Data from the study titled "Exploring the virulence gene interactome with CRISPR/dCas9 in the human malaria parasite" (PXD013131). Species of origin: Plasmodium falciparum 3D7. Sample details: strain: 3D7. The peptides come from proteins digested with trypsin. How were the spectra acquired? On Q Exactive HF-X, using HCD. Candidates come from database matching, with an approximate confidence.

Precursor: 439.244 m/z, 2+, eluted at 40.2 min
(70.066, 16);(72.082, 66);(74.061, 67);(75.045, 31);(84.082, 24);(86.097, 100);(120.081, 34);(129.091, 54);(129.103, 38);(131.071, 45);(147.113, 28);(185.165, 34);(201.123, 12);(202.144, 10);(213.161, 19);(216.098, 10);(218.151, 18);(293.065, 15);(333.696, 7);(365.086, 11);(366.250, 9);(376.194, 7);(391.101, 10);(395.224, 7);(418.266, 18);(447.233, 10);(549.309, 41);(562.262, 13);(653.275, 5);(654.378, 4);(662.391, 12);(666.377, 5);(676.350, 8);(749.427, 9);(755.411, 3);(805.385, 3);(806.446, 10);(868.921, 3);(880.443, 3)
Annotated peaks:
* 147.113 = y1+
* 218.151 = y2+
* 418.266 = y4+
* 549.309 = y5+
* 662.391 = y6+
* 749.427 = y7+
* 806.446 = y8+
* 216.098 = b3+
* 129.103 = y1-H2O+
* 201.123 = y2-NH3+
* 84.082 = imm(K-NH3)
* 86.097 = imm(L/I)
Likeliest peptide: AGSLMSLAK - almost certain, 99%
Mods: none; Elemental formula: C37H68N10O12S; Share of listed intensity explained: 39%; Cleavages seen: 7 of 8; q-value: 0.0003; Precursor neutral mass: 876.473 Da; Order taken from the database: S6-L7